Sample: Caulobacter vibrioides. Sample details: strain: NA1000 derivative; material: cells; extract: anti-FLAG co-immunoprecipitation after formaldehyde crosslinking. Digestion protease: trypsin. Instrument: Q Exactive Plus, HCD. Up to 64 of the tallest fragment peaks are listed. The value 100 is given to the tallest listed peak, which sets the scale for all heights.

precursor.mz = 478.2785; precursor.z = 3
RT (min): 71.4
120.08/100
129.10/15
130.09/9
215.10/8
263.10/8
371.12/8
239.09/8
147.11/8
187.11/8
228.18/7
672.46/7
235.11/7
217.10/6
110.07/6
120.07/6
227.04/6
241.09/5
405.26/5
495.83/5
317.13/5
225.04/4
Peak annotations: 147.11 is y1 +K, 672.46 is y6, 405.26 is y7^2+ +H, 263.10 is b2 +FD, 129.10 is y1-H2O, 130.09 is y1-NH3, 235.11 is a2, 187.11 is DV-CO internal, 215.10 is DV internal, 110.07 is immonium H, 120.08 is immonium F
Call: FDVVYHLLSLVK
Confidence in the match: 90%
Mods: none
Molecular formula: C70H109N15O17
Precursor mass error: +0.8 ppm
Explained intensity: 75%
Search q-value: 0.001
Protein match: NADH-quinone oxidoreductase subunit C (nuoC, Q9A6X2)
Position in protein: 71-82
Taxon: Caulobacter vibrioides
Measured neutral mass: 1431.814 Da
Order not fixed by the main ion series: F1-D2, V3-Y5, L7-V11